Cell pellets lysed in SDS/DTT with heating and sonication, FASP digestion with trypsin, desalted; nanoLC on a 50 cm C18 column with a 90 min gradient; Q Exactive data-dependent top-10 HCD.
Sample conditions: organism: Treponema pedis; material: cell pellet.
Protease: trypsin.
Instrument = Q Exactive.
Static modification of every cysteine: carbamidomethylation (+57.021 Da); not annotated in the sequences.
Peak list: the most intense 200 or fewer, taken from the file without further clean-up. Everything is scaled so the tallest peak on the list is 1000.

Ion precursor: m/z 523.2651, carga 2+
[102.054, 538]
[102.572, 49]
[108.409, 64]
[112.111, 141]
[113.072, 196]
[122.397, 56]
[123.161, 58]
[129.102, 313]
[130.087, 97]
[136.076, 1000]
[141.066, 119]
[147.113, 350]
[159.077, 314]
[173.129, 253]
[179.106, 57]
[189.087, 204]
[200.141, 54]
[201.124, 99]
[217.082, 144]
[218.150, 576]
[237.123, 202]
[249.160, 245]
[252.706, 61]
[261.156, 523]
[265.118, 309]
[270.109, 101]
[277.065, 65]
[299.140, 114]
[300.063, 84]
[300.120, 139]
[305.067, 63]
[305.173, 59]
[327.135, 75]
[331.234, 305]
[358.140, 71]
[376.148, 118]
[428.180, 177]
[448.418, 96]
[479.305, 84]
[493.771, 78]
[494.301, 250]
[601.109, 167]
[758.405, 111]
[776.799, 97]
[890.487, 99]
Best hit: ASETYYIAK (high, 99%)
Mods: none
Molecular formula: C48H72N10O16
Theoretical neutral mass: 1044.5128 Da
Error: +2.7 ppm
Share of listed intensity explained: 53%
Assignments: imm(E) 102.054, y_1-18 129.102, y_1-17 130.087, imm(Y) 136.076, b_2-18 141.066, y_1 147.113, b_2 159.077, y_2-18 200.141, y_2-17 201.124, y_2 218.150, b_3-18 270.109, y_3 331.234, int TYY 428.180, y_4 494.301, y_6 758.405